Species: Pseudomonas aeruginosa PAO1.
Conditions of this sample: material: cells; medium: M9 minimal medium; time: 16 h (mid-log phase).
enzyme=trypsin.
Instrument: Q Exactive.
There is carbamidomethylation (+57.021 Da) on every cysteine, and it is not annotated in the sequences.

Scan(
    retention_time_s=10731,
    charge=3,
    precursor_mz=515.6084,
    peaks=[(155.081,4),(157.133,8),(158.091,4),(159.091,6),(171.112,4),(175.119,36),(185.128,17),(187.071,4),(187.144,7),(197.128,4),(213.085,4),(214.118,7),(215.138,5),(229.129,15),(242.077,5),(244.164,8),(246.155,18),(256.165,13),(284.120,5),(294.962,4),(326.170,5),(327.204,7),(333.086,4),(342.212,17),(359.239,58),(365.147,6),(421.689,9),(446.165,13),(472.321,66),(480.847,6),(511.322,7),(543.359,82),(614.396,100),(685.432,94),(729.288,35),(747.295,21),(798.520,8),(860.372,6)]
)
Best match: LGCDAETLAAALLAR
Reliability: 99%
Elemental formula: C65H113N19O22S
Precursor mass error: +0.4 ppm
Backbone bonds with an ion: 10 of 14
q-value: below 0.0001
Source protein: ATP-dependent RNA helicase DeaD (deaD, Q9I003)
Residues: 424-438
Protein's organism: Pseudomonas aeruginosa
Measured neutral mass: 1543.803 Da
Peak labels:
157.133: internal LA-CO
158.091: y1-NH3
171.112: b2
175.119: y1
185.128: internal LA
187.071: internal DA
187.144: internal TL-CO
197.128: internal TL-H2O
214.118: internal AAA
215.138: internal TL
229.129: y2-NH3
246.155: y2
256.165: internal LAA
333.086: internal GCD
342.212: y3-NH3
359.239: y3
446.165: b4
472.321: y4
543.359: y5
614.396: y6
685.432: y7
729.288: b7-H2O
747.295: b7
798.520: y8
860.372: b8